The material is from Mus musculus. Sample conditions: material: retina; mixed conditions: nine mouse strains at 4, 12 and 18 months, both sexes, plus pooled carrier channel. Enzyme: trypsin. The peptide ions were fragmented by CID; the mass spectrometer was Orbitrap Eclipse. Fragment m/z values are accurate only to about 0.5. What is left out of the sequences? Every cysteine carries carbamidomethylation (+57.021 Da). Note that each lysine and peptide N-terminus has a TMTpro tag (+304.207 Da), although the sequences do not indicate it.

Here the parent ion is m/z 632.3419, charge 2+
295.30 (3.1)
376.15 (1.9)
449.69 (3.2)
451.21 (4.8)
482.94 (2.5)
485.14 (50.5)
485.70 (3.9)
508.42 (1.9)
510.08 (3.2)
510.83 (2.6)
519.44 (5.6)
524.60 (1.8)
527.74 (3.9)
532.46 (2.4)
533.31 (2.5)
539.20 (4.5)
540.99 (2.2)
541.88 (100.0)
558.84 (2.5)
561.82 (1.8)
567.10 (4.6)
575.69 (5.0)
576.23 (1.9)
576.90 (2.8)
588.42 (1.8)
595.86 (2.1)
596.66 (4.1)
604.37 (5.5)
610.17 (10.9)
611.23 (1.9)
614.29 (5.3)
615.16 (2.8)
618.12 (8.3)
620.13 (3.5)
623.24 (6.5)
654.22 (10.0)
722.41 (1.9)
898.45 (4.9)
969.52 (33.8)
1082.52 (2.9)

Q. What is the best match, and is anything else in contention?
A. YWPFALY
ID confidence: 95%
Other contenders: n/a

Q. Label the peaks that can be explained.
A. 295.30 = y2, 610.17 = y5, 611.23 = y5 iso1, 654.22 = b2, 898.45 = b4, 969.52 = b5, 1082.52 = b6

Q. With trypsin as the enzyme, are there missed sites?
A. No.

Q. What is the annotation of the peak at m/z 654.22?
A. Ion: b2. m/z: 654.22. Corresponds to the first 2 residues (YW), charge 1+.

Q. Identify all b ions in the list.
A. b2, b4, b5 and b6.

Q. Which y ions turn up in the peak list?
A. y2 and y5.